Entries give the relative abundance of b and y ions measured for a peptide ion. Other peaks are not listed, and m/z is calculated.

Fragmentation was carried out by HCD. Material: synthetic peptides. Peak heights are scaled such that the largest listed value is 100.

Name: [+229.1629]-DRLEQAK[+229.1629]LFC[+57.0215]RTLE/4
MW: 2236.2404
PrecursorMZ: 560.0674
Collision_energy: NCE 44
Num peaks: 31
148.060 62 y1
251.153 100 b2(2+)
261.145 22 y2
307.695 9 b3(2+)
345.197 89 b1
372.216 67 b4(2+)
433.931 64 b7(3+)
436.245 41 b5(2+)
471.626 72 b8(3+)
471.764 19 b6(2+)
518.293 19 y4
520.648 52 b9(3+)
573.992 34 b10(3+)
579.657 48 y12(3+)
614.382 14 b3
631.691 9 y13(3+)
648.371 39 y8(2+)
650.393 16 b7(2+)
678.324 36 y5
683.889 30 y9(2+)
706.935 12 b8(2+)
743.425 17 b4
747.919 16 y10(2+)
780.469 6 b9(2+)
812.440 8 y11(2+)
825.392 52 y6
860.484 9 b10(2+)
868.982 12 y12(2+)
871.484 9 b5
938.476 34 y7
942.521 17 b6

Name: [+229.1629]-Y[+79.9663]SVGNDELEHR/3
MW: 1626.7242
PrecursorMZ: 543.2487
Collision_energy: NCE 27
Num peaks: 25
156.593 14 y2(2+)
175.119 25 y1
221.114 3 y3(2+)
277.656 23 y4(2+)
312.178 52 y2
342.177 27 y5(2+)
399.691 39 y6(2+)
441.220 83 y3
456.712 44 y7(2+)
473.200 60 b1
485.223 77 y8(2+)
534.757 2 y9(2+)
554.305 99 y4
560.232 23 b2
659.300 100 b3
683.347 35 y5
716.322 58 b4
727.314 12 b10(2+)
798.374 31 y6
830.365 22 b5
912.417 8 y7
945.392 25 b6
969.438 6 y8
1074.434 20 b7
1316.561 4 b9

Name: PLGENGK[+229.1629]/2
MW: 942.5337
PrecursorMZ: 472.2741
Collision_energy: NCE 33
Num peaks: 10
211.144 23 b2
268.166 14 b3
376.276 13 y1
397.208 12 b4
423.748 9 y6(2+)
433.297 36 y2
547.340 38 y3
676.383 15 y4
733.404 100 y5
846.488 22 y6

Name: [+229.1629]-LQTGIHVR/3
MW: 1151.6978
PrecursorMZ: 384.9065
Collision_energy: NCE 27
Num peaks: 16
175.119 17 y1
206.127 60 y3(2+)
262.669 11 y4(2+)
274.187 30 y2
291.180 8 y5(2+)
341.703 6 y6(2+)
343.254 23 b1
411.246 100 y3
440.266 5 b6(2+)
471.313 34 b2
524.330 17 y4
572.361 8 b3
581.352 33 y5
629.382 68 b4
682.399 14 y6
742.466 16 b5

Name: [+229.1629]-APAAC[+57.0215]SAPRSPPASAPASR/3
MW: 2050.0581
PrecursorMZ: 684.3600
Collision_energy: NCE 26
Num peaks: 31
175.119 25 y1
262.151 2 y2
301.207 59 b1
378.704 3 y8(2+)
427.230 16 y9(2+)
430.241 10 y4
469.297 7 b3
501.278 3 y5
540.334 10 b4
556.298 24 b9(2+)
588.310 4 y6
597.323 9 y12(2+)
599.814 19 b10(2+)
632.841 5 y13(2+)
648.340 1 b11(2+)
659.347 4 y7
676.357 6 y14(2+)
700.365 5 b5
732.385 6 b13(2+)
756.400 16 y8
775.901 18 b14(2+)
787.397 9 b6
791.891 6 y16(2+)
811.420 37 b15(2+)
827.410 5 y17(2+)
853.453 38 y9
858.434 20 b7
875.936 100 y18(2+)
895.464 8 b17(2+)
938.980 13 b18(2+)
940.485 21 y10

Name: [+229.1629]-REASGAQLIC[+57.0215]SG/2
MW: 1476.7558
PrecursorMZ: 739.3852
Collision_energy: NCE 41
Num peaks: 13
163.071 4 y2
323.102 12 y3
386.271 4 b1
401.224 11 b6(2+)
465.254 100 b7(2+)
515.314 2 b2
521.796 27 b8(2+)
578.338 4 b9(2+)
673.383 1 b4
730.405 4 b5
801.442 15 b6
929.500 32 b7
1042.584 9 b8

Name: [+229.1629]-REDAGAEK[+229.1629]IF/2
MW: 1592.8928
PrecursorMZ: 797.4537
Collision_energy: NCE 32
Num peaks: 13
386.271 18 b1
515.314 11 b2
630.341 99 b3
636.428 27 y3
658.372 70 b8(2+)
714.914 82 b9(2+)
765.471 6 y4
829.437 7 b6
893.529 14 y6
958.479 33 b7
964.567 100 y7
1079.593 17 y8
1208.636 21 y9